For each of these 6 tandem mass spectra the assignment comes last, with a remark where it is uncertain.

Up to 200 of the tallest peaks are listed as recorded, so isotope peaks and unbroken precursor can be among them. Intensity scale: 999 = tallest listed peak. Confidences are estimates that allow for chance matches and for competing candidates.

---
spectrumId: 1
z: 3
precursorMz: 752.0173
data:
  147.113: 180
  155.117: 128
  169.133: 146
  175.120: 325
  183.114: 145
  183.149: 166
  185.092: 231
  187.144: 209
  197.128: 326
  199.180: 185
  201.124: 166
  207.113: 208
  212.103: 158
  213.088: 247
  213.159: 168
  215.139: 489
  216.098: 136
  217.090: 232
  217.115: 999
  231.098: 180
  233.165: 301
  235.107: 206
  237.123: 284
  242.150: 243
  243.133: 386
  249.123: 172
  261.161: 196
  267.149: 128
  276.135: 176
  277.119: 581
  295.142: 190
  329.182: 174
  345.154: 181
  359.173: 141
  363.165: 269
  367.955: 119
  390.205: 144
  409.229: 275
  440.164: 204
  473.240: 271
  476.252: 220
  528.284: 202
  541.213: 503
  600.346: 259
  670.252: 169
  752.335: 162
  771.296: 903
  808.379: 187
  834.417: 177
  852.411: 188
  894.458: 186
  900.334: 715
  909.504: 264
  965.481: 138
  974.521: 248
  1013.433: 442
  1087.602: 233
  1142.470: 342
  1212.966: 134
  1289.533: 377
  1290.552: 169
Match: FSQLFQTLFELETETC(cys)AK
Est. probability: 0.90
Peak annotations: 147.113 y1, 201.124 y2-NH3, 207.113 a2, 235.107 b2, 329.182 SQL internal, 345.154 b3-H2O, 363.165 b3, 440.164 y3, 476.252 b4, 541.213 y4, 670.252 y5, 771.296 y6, 834.417 b7-H2O, 852.411 b7, 900.334 y7, 1013.433 y8, 1142.470 y9, 1289.533 y10

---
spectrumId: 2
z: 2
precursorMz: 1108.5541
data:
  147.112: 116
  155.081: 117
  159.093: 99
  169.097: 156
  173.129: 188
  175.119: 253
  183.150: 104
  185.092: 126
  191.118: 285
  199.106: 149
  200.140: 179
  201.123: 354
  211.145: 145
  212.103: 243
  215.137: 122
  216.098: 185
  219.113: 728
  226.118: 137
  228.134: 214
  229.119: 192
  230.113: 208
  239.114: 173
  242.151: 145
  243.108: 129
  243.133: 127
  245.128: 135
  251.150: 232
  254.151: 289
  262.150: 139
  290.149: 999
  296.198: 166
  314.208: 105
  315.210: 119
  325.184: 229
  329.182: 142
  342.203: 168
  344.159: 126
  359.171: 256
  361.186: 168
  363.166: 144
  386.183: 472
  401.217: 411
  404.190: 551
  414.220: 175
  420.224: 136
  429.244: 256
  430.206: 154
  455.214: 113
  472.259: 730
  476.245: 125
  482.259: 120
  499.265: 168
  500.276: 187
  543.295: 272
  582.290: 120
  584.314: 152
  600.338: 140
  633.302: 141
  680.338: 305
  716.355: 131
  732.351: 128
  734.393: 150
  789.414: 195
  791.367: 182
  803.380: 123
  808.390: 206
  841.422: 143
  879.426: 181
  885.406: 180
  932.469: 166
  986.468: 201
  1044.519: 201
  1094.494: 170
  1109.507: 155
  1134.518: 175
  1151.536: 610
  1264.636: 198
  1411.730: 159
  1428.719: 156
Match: AFAASLLDYIGSQAQYLHTF
Est. probability: 0.99
Peak annotations: 191.118 a2, 212.103 AAS-H2O internal, 219.113 b2, 230.113 AAS internal, 262.150 a3, 290.149 b3, 296.198 SLL-H2O internal, 314.208 SLL internal, 342.203 LLD internal, 361.186 b4, 363.166 AQY internal, 386.183 y3-H2O, 404.190 y3, 430.206 b5-H2O, 476.245 AQYL internal, 499.265 y4-H2O, 543.295 b6-H2O, 680.338 y5, 789.414 b8, 791.367 y6-NH3, 808.390 y6, 879.426 y7, 1134.518 y10-NH3, 1151.536 y10, 1264.636 y11

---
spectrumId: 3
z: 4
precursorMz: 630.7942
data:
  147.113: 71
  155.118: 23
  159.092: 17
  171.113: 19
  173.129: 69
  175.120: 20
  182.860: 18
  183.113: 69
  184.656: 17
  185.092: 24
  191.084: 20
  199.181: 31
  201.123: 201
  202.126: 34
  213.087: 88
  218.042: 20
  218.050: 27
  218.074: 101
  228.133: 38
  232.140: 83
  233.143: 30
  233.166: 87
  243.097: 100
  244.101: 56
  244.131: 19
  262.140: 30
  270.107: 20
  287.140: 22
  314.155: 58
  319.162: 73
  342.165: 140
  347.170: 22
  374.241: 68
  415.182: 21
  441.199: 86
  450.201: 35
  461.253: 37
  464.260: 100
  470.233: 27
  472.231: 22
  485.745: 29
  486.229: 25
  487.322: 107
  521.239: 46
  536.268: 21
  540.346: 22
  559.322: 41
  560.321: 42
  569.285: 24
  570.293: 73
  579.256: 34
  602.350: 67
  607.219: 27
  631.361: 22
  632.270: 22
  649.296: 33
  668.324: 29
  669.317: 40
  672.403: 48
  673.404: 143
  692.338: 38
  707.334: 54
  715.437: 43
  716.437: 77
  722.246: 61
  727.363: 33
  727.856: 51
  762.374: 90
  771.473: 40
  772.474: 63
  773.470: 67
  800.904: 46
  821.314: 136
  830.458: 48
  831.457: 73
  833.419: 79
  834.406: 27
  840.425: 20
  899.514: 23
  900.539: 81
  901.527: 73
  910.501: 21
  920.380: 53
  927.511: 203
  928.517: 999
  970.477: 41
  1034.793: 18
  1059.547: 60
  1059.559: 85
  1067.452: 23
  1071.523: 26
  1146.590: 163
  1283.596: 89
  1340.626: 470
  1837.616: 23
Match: C(cys)LAAEDVVFIGPDTHAIQAMGDK
Est. probability: 0.85
Peak annotations: 147.113 y1, 244.131 y2-H2O, 262.140 y2, 270.107 GPD internal, 319.162 y3, 415.182 AEDV internal, 450.201 y4, 485.745 y9(2+), 521.239 y5, 536.268 y10(2+), 607.219 b5, 649.296 y6, 722.246 b6, 727.363 y14(2+), 762.374 y7, 800.904 y15(2+), 821.314 b7, 833.419 y8, 920.380 b8, 970.477 y9, 1067.452 b9, 1071.523 y10, 1283.596 y12, 1340.626 y13

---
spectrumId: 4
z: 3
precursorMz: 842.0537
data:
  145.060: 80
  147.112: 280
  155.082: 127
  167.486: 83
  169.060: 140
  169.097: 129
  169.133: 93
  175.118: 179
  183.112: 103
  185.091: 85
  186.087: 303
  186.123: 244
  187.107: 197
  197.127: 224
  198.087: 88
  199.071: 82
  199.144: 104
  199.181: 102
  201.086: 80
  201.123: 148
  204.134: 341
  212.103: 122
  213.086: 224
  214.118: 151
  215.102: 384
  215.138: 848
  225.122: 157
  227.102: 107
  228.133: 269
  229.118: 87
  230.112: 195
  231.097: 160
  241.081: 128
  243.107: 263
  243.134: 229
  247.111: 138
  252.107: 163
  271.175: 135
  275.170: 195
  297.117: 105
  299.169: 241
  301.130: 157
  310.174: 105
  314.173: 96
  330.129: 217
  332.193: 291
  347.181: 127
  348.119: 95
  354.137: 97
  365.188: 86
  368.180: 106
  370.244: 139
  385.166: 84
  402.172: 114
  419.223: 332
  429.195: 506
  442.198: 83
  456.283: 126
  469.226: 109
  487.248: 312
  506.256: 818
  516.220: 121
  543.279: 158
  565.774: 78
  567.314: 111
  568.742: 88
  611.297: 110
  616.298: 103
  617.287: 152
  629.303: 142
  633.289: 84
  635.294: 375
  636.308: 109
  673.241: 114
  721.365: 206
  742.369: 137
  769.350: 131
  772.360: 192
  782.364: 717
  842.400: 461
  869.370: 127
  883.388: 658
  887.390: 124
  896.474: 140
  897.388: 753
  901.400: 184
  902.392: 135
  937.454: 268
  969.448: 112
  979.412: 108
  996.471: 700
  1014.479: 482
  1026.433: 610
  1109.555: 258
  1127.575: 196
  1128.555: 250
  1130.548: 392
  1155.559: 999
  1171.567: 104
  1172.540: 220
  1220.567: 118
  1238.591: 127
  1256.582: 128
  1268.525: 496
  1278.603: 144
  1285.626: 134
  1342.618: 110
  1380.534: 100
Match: EIE(me)TYHNLLEGGQEDFESSGAGK
Est. probability: 0.90
Peak annotations: 145.060 SG internal, 147.112 y1, 186.087 GQ internal, 186.123 y2-H2O, 187.107 y2-NH3, 204.134 y2, 215.138 a2, 225.122 b2-H2O, 228.133 NL internal, 243.107 GGQ internal, 243.134 b2, 252.107 HN internal, 275.170 y3, 301.130 YH internal, 332.193 y4, 368.180 b3-H2O, 419.223 y5, 442.198 b7-H2O(2+), 469.226 b4-H2O, 487.248 b4, 506.256 y6, 516.220 TYHN internal, 568.742 y11-H2O(2+), 617.287 y7-H2O, 635.294 y7, 769.350 b6-H2O, 782.364 y8, 883.388 b7-H2O, 897.388 y9, 901.400 b7, 996.471 b8-H2O, 1014.479 b8, 1026.433 y10, 1109.555 b9-H2O, 1127.575 b9, 1238.591 b10-H2O, 1268.525 y13, 1380.534 y14-NH3

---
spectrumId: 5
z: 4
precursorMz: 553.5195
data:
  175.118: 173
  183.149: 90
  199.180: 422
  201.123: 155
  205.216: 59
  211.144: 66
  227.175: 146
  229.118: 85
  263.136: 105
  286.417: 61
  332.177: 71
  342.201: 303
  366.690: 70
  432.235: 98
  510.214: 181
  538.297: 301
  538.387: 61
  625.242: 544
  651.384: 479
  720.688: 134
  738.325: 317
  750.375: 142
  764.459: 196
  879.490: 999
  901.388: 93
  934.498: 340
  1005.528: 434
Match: AAPLDSIHSLAAYYIDC(cys)IR
Est. probability: 0.40
Peak annotations: 175.118 y1, 510.214 y3, 625.242 y4, 738.325 y5, 901.388 y6, 1005.528 b10

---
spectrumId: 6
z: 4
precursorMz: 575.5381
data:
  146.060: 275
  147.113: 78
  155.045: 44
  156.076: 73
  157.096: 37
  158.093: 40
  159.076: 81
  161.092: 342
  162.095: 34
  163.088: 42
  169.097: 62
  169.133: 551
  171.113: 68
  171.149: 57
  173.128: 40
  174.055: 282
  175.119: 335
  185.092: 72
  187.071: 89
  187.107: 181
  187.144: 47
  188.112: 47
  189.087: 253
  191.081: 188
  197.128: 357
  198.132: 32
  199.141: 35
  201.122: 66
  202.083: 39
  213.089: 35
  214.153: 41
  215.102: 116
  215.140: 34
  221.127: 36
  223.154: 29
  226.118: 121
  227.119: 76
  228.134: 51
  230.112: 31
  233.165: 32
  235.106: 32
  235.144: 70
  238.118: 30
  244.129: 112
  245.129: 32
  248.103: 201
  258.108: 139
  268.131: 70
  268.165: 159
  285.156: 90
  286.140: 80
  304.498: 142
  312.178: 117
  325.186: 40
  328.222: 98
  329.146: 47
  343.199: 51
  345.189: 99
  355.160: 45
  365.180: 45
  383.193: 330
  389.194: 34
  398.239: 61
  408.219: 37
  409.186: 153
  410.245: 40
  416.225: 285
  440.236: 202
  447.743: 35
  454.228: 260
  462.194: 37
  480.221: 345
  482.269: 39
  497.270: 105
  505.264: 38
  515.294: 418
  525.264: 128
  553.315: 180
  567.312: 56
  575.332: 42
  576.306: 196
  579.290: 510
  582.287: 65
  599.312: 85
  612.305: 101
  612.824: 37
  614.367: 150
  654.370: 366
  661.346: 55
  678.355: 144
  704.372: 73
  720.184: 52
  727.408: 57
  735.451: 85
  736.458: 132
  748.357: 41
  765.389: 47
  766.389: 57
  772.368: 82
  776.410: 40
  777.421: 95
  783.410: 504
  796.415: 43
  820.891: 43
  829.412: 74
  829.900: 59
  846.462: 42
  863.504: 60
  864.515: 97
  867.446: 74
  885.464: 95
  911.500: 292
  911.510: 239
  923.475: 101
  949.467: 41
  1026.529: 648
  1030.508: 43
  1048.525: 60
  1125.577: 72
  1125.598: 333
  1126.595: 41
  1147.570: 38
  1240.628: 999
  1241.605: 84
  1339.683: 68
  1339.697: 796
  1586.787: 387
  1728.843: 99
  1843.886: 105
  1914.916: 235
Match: TSPVADAAGW(kyn)VDVDKETLQHR
Est. probability: 0.90
Peak annotations: 157.096 SP-CO internal, 158.093 y1-NH3, 159.076 AD-CO internal, 161.092 a2, 162.095 a2 M+1, 169.133 PV-CO internal, 171.113 VA internal, 175.119 y1, 185.092 SP internal, 187.071 AD internal, 187.107 VD-CO internal, 187.144 TL-CO internal, 188.112 VD-CO internal M+1, 189.087 b2, 197.128 PV internal, 198.132 PV internal M+1, 215.102 VD internal, 215.140 TL internal, 244.129 DK internal, 248.103 GW(kyn) internal, 258.108 ADA internal, 268.131 b3-H2O, 268.165 PVA internal, 286.140 b3, 312.178 y2, 329.146 ADAA internal, 343.199 VDK internal, 383.193 PVAD internal, 440.236 y3, 447.743 y7-NH3(2+), 454.228 PVADA internal, 462.194 GW(kyn)VD internal, 525.264 PVADAA internal, 553.315 y4, 612.305 y10-NH3(2+), 654.370 y5, 661.346 y11-H2O(2+), 765.389 y12(2+), 766.389 y6-NH3, 783.410 y6, 820.891 y14-NH3(2+), 829.412 y14(2+), 911.510 y7, 949.467 y17-NH3(2+), 1026.529 y8, 1125.598 y9, 1126.595 y9 M+1, 1240.628 y10, 1339.697 y11, 1586.787 y13, 1728.843 y15, 1843.886 y16, 1914.916 y17

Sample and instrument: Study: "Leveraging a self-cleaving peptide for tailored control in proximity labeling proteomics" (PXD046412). Species: Homo sapiens. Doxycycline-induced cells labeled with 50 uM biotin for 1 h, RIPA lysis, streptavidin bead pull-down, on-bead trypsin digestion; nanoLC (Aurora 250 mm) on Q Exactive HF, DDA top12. Enzyme used for proteolysis: trypsin. The measurements were made on Q Exactive HF. Peaks come from MaxQuant's processed lists, in which most multiply charged fragments are given as 1+.